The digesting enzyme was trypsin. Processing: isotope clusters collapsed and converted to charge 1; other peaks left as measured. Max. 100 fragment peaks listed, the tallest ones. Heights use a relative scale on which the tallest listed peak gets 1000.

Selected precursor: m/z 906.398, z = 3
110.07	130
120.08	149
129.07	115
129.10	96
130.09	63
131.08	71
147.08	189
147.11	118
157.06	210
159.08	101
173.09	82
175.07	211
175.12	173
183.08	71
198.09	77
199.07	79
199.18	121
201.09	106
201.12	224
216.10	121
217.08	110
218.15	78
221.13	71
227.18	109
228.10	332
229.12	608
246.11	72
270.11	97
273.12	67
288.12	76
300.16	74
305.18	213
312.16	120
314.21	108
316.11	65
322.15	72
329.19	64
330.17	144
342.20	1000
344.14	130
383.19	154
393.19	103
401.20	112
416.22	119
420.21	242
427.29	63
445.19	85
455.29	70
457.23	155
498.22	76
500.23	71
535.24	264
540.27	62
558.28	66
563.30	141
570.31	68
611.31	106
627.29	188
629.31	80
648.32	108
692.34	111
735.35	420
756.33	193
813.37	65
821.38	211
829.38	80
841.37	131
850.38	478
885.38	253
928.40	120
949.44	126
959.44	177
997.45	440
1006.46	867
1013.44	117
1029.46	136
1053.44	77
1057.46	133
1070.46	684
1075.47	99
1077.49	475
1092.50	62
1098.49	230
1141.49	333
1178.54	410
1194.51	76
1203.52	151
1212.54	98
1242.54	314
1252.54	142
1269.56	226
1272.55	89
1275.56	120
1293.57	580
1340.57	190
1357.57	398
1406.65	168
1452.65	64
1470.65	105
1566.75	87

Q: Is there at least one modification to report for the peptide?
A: No, none to report.

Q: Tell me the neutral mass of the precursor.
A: Take the m/z, subtract 1.00728, multiply what remains by 3, and you get 2716.172 Da.

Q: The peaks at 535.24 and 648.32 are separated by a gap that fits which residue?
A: The spacing comes out at 113.08. That corresponds to leucine or isoleucine (L/I), residue mass 113.08.

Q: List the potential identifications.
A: SSAEDTLHSFQSSAGNTFDSLDDSAK
Reliability: firm

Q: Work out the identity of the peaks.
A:
  147.11 y1
  218.15 y2
  305.18 y3
  420.21 y4
  535.24 y5
  648.32 y6
  735.35 y7
  850.38 y8
  997.45 y9
  1098.49 y10
  1212.54 y11
  1269.56 y12
  175.07 b2
  246.11 b3
  841.37 b8
  928.40 b9
  1075.47 b10
  1203.52 b11
  129.10 y1-H2O
  130.09 y1-NH3
  201.12 y2-NH3
  1252.54 y12-NH3
  157.06 b2-H2O
  228.10 b3-H2O
  1057.46 b10-H2O
  1272.55 b12-H2O
  147.08 a2
  813.37 a8
  198.09 internal-SAG-H2O
  216.10 internal-SAG
  270.11 internal-SAE-H2O
  273.12 internal-GNT
  288.12 internal-SAE
  312.16 internal-DTL-H2O
  316.11 internal-AED
  330.17 internal-DTL
  344.14 internal-LDD
  500.23 internal-HSFQ
  110.07 immonium H
  120.08 immonium F

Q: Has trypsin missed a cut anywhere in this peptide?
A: None.

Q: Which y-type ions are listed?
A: y1, y2, y3, y4, y5, y6, y7, y8, y9, y10, y11 and y12.